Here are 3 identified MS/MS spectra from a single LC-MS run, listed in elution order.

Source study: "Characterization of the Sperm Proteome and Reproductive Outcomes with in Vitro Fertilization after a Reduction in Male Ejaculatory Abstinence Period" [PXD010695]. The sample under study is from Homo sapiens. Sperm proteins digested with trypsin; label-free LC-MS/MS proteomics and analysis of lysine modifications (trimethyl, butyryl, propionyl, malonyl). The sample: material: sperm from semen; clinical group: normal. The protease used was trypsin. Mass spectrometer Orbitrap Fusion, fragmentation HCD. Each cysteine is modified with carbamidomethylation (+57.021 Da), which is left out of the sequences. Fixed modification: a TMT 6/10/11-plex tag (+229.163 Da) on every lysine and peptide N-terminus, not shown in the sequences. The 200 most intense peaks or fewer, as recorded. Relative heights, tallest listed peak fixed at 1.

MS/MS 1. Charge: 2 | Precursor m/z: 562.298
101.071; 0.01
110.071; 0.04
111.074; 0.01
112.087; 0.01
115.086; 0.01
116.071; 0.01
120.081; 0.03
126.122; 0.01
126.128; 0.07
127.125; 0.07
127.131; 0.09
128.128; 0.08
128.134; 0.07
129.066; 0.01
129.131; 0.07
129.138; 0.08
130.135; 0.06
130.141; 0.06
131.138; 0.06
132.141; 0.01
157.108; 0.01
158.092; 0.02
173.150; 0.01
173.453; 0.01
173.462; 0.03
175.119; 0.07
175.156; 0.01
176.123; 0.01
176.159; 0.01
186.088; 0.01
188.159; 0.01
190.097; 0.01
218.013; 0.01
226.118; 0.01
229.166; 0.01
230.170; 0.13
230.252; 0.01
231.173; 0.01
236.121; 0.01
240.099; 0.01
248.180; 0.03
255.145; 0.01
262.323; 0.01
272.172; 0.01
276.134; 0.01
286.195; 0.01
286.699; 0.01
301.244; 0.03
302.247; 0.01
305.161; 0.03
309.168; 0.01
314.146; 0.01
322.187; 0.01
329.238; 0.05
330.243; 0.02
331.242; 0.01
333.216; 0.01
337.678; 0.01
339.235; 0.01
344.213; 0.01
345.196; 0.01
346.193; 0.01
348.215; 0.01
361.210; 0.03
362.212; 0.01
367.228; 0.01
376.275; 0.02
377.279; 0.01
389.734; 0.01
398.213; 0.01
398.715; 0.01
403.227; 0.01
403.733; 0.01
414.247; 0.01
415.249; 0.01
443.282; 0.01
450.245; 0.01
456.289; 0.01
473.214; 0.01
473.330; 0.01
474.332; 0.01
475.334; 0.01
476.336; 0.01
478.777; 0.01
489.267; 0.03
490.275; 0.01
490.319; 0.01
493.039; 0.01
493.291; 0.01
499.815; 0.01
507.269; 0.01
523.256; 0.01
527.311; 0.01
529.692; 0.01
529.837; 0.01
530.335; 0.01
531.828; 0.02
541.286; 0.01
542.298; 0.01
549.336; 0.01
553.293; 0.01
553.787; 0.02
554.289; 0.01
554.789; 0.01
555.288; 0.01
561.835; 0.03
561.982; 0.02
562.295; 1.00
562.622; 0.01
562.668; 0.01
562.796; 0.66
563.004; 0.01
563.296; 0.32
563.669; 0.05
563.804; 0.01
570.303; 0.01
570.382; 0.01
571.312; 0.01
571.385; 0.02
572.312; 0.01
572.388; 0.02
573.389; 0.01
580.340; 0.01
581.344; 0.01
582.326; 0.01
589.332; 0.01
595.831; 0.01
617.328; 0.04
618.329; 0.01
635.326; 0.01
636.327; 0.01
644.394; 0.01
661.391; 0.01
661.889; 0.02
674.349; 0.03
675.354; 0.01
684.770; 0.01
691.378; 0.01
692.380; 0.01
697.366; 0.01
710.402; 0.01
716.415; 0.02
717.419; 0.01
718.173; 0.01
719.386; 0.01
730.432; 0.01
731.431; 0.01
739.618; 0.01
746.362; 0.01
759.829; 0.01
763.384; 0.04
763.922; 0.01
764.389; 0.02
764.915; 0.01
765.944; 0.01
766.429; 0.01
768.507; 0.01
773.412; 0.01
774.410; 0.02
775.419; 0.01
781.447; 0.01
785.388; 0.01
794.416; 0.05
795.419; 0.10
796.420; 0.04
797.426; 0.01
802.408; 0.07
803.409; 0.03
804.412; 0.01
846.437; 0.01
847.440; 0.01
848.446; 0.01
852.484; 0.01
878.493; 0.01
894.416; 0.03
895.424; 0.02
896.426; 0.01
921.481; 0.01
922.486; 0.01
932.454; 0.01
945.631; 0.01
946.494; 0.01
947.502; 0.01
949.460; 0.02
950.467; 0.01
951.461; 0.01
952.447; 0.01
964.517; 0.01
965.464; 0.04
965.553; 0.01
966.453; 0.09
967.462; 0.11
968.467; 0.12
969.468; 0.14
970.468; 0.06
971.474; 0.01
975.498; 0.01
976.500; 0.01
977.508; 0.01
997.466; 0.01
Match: MQQGQFR [0.99]
Fragment annotation: p++ at 562.30, p++ iso1 at 562.80, p++ iso2 at 563.30, whole tag at 230.17, reporter ion at 127.13, reporter ion at 129.14, reporter ion at 128.13, reporter ion at 128.13, reporter ion at 129.13, reporter ion at 127.13, reporter ion at 126.13, b5 at 802.41, y1 at 175.12, reporter ion at 131.14, reporter ion at 130.14, reporter ion at 130.14, b3 at 617.33, y6 at 763.38, immonium F at 120.08, b1 at 361.21, b4 at 674.35, y2-NH3 at 305.16, b2 at 489.27, b5 iso1 at 803.41, y1-NH3 at 158.09, p-NH3++ at 553.79, a5 at 774.41, y6 iso1 at 764.39, whole tag iso1 at 231.17, y5 at 635.33, b5 iso2 at 804.41, immonium Q at 101.07, p-NH3++ iso1 at 554.29, p-H2O++ at 553.29, p-NH3++ iso2 at 554.79, a1 at 333.22, a3 at 589.33, b4 iso1 at 675.35, b2 iso1 at 490.28, b3 iso1 at 618.33, y4 at 507.27, a5 iso1 at 775.42, y6-NH3 at 746.36, immonium R-NH3 at 112.09, b6-NH3 at 932.45, int(QQG) at 314.15, y2 at 322.19, y3 at 450.25, p-NH3++ iso3 at 555.29, b1 iso1 at 362.21, y5 iso1 at 636.33, reporter ion iso1 at 132.14, y1-H2O at 157.11, b5-NH3 at 785.39, y1 iso1 at 176.12, reporter ion at 126.12

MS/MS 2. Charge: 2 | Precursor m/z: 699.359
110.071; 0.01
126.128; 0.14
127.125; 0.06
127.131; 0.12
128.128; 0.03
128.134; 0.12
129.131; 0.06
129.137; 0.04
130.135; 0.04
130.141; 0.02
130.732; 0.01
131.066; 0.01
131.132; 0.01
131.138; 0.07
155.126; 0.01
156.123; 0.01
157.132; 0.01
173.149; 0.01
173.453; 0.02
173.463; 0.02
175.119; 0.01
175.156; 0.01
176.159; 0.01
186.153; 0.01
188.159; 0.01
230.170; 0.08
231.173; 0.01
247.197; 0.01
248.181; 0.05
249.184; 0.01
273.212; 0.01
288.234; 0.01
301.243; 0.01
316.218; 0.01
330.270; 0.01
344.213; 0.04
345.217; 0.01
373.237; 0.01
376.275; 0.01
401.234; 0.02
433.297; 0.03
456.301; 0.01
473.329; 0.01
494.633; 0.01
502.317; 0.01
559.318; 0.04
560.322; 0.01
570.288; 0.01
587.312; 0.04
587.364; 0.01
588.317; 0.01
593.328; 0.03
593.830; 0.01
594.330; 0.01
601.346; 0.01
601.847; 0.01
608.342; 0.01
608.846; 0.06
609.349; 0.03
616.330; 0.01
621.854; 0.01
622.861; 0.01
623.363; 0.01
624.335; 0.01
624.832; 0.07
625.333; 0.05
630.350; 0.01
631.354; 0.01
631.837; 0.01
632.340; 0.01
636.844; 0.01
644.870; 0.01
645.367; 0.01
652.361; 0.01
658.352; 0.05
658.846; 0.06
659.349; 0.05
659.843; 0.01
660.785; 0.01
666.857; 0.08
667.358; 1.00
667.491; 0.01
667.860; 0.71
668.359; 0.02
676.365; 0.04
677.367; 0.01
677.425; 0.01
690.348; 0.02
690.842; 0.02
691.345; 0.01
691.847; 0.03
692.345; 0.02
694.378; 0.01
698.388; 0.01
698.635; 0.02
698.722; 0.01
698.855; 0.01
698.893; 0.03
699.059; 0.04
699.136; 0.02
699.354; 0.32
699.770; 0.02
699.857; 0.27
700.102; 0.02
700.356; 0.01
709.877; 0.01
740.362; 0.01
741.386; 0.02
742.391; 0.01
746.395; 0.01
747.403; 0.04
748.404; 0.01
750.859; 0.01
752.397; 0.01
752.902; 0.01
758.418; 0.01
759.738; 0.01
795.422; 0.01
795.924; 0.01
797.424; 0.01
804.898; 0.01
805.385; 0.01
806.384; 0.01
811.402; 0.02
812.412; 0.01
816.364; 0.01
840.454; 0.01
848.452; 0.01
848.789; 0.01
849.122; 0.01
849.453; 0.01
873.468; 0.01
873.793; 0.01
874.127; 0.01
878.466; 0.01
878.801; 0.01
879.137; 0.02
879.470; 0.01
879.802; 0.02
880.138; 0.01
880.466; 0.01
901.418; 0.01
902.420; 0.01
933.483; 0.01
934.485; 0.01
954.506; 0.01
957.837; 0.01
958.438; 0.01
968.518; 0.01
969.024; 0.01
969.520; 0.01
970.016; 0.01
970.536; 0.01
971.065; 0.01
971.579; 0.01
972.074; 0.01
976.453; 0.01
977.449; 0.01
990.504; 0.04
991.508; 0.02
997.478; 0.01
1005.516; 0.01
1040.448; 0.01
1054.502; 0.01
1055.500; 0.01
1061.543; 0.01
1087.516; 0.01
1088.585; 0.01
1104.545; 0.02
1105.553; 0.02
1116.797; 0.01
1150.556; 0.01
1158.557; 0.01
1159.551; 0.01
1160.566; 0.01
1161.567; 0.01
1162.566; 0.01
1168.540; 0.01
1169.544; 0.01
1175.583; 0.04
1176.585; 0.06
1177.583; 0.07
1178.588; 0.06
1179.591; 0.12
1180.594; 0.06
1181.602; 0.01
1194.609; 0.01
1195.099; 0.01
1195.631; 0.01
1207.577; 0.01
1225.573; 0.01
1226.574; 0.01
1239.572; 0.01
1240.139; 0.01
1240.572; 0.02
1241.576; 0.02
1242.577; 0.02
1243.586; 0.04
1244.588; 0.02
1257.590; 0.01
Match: NGWAM[+15.9949]CGK [0.90]
Fragment annotation: p-CH4SO++ at 667.36, p-CH4SO++ iso1 at 667.86, p++ at 699.35, p++ iso1 at 699.86, reporter ion at 126.13, reporter ion at 128.13, reporter ion at 127.13, whole tag at 230.17, reporter ion at 131.14, reporter ion at 129.13, reporter ion at 127.13, b4 at 658.35, reporter ion at 130.14, y5-CH4SO at 747.40, a3 at 559.32, b3 at 587.31, b1 at 344.21, y4-CH4SO at 676.37, y7-CH4SO at 990.50, reporter ion at 129.14, y3 at 593.33, reporter ion at 128.13, y2 at 433.30, b2 at 401.23, p-CH4SO++ iso2 at 668.36, reporter ion at 130.14, p-NH3++ at 690.84, y5 at 811.40, y7-CH4SO iso1 at 991.51, p-H2O++ at 690.35, b5-CH4SO at 741.39, y1 at 376.28, y6-CH4SO at 933.48, a1 at 316.22, y5-CH4SO iso1 at 748.40, b3 iso1 at 588.32, p-NH3++ iso1 at 691.35, p++ iso2 at 700.36, a3 iso1 at 560.32, y4 at 740.36, y7 at 1054.50, y6-CH4SO iso1 at 934.49, y4-CH4SO iso1 at 677.37, whole tag iso1 at 231.17, y3 iso1 at 594.33, y7 iso1 at 1055.50, b7-CH4SO at 958.44, b1 iso1 at 345.22, b6-CH4SO at 901.42, b5-CH4SO iso1 at 742.39, b5 at 805.39, y6 at 997.48, b6-CH4SO iso1 at 902.42, y5 iso1 at 812.41, b5 iso1 at 806.38, b3-NH3 at 570.29, a2 at 373.24, reporter ion at 131.13

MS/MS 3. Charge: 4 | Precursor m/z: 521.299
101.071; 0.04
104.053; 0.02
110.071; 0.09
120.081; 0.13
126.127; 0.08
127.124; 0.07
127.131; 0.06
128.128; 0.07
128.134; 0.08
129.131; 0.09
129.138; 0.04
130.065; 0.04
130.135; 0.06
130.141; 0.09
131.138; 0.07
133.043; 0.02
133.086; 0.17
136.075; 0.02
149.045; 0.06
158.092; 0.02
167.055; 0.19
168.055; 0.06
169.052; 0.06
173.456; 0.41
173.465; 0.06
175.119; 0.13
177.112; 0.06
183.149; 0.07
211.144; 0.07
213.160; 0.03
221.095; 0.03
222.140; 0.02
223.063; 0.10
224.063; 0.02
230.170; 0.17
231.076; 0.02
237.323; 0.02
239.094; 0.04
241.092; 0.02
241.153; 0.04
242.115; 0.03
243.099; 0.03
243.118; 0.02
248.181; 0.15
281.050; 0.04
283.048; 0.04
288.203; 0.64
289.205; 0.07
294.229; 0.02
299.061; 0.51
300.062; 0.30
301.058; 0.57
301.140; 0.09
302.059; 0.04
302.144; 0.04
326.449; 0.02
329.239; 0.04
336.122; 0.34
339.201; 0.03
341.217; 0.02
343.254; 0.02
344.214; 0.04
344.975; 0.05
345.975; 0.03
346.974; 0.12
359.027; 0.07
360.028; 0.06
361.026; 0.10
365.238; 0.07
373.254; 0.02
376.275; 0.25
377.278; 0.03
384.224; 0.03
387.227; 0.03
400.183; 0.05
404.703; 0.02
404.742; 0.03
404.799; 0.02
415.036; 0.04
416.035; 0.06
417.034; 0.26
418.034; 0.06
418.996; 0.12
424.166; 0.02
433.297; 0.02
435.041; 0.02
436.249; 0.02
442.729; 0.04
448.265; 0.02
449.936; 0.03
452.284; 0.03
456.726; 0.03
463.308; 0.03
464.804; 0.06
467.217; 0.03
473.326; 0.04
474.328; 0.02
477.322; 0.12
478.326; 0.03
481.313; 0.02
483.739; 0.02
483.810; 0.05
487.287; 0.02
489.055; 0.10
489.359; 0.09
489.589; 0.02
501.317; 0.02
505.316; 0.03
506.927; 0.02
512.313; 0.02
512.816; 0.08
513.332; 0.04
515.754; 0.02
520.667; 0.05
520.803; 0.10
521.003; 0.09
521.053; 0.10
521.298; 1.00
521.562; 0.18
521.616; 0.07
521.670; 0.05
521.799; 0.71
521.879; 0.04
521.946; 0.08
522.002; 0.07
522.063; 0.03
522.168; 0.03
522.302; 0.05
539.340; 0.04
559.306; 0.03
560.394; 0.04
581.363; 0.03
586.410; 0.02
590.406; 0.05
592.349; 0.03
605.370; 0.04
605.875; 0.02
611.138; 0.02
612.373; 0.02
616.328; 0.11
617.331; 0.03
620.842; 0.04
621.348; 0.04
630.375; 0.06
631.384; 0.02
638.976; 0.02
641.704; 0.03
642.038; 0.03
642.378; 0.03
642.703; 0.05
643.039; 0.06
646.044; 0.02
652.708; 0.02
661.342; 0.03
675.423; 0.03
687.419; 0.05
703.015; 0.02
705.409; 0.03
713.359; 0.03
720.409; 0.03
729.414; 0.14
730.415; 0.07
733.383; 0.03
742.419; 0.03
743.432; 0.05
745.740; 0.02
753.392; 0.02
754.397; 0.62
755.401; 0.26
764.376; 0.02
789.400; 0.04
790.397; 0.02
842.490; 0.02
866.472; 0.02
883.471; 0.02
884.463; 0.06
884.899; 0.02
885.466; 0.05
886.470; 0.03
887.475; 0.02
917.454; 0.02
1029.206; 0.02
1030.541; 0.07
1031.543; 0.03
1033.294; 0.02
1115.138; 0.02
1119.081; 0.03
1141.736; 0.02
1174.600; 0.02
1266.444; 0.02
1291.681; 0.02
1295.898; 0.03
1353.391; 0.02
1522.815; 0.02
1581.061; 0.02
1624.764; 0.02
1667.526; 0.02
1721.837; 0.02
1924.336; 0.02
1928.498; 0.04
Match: WAELLPLLQQCQVVR [0.90]
Fragment annotation: p++++ at 521.30, whole tag at 230.17, b4 at 729.41, y1 at 175.12, b3 at 616.33, reporter ion at 130.14, reporter ion at 129.13, reporter ion at 126.13, reporter ion at 128.13, reporter ion at 131.14, y8 at 1030.54, reporter ion at 128.13, reporter ion at 127.12, b4 iso1 at 730.42, reporter ion at 127.13, reporter ion at 130.14, reporter ion at 129.14, y10++ at 620.84, y10++ iso1 at 621.35, y6 at 789.40, immonium Q at 101.07, b3 iso1 at 617.33, y8 iso1 at 1031.54, y5 at 661.34, y7 at 917.45, b5 at 842.49, y4 at 501.32, y3 at 373.25, b2 at 487.29, y1-NH3 at 158.09, y6 iso1 at 790.40, immonium C(cam) at 133.04